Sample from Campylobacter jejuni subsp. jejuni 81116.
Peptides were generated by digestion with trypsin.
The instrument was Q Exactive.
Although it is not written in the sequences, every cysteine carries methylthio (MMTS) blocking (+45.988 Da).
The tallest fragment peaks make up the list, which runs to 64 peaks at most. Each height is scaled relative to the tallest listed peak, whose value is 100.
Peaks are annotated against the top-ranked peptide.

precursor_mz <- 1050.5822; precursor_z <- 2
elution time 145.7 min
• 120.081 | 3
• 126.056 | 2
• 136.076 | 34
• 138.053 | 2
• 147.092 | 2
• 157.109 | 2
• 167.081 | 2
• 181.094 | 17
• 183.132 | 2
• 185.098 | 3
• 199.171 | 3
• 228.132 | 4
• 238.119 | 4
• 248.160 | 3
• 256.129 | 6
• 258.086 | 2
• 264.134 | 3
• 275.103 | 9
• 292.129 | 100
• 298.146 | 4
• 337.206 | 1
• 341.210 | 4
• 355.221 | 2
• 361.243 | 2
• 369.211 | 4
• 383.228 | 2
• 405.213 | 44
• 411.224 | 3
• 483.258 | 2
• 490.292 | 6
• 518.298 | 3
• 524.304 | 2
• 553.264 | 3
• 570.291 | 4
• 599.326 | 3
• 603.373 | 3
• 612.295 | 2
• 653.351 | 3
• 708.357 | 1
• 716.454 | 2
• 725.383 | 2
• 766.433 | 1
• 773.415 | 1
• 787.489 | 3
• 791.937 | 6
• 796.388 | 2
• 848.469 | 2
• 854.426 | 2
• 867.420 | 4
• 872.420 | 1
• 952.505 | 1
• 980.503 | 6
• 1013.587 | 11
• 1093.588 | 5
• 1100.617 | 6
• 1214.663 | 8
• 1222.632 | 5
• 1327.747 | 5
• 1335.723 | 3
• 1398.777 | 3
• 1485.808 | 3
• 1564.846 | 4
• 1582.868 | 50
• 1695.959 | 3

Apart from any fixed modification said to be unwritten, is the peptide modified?
Modifications to report: none.

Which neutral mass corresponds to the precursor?
Result 2099.150 Da; calc: (m/z − 1.00728) × 2.

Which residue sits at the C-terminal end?
K (lysine).

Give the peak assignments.
248.160 y_2 | 361.243 y_3 | 490.292 y_4 | 603.373 y_5 | 716.454 y_6 | 787.489 y_7 | 1013.587 y_9 | 1100.617 y_10 | 1214.663 y_11 | 1327.747 y_12 | 1398.777 y_13 | 1485.808 y_14 | 1582.868 y_15 | 791.937 y_15(2+) | 1695.959 y_16 | 848.469 y_16(2+) | 292.129 b_2 | 405.213 b_3 | 518.298 b_4 | 773.415 b_7 | 599.326 y_11-NH3(2+) | 1564.846 y_15-H2O | 275.103 b_2-NH3 | 264.134 a_2 | 228.132 internal IN | 238.119 internal PSA-H2O | 256.129 internal PSA | 369.211 internal IPSA | 411.224 internal PEAL | 483.258 internal PSAIN | 524.304 internal PEALI | 570.291 internal PSAINS | 653.351 internal PEALIE | 136.076 immonium Y

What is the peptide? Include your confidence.
YQIIPSAINSPEALIEITK (99%)

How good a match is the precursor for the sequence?
The error is -0.7 ppm, given a calculated m/z of 1050.5830.